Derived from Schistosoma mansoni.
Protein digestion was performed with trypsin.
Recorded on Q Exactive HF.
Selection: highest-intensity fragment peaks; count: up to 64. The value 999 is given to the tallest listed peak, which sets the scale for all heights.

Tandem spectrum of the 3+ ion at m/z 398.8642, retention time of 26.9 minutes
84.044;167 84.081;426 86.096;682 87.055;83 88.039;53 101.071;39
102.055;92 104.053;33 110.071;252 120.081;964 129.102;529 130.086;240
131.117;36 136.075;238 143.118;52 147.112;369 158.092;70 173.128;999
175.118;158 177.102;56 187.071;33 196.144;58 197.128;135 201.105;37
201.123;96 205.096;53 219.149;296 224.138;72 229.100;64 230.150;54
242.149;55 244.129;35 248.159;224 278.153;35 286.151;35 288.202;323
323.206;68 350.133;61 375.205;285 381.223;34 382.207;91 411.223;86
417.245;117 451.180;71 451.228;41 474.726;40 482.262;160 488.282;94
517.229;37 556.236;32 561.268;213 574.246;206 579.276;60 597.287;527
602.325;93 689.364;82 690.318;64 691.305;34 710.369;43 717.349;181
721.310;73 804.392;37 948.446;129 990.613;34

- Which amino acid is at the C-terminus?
  Lysine, symbol K.

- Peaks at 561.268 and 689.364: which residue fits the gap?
  The residue matching the gap of 128.096 is lysine (K), residue mass 128.095.

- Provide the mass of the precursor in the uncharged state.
  M = (m/z − 1.00728) × 3 = 1193.571 Da.

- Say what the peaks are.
  84.04	E-H2O immonium
84.08	K-NH3 immonium
88.04	D immonium
102.06	E immonium
104.05	M immonium
120.08	F immonium
129.10	y1-H2O
130.09	y1-NH3
147.11	y1
219.15	a2
278.15	y2
286.15	b3-H2O
375.21	y3
474.73	y9++
561.27	y5
689.36	y6
804.39	y7
948.45	y9

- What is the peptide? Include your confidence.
  VFGSDKGEPMK (99%)
Another precursor seems to contribute: QLVHDNAELR (3+), giving y1 175.12, b2 242.15, y2 288.20, y3 417.25, y4 488.28, y5 602.33, y6 717.35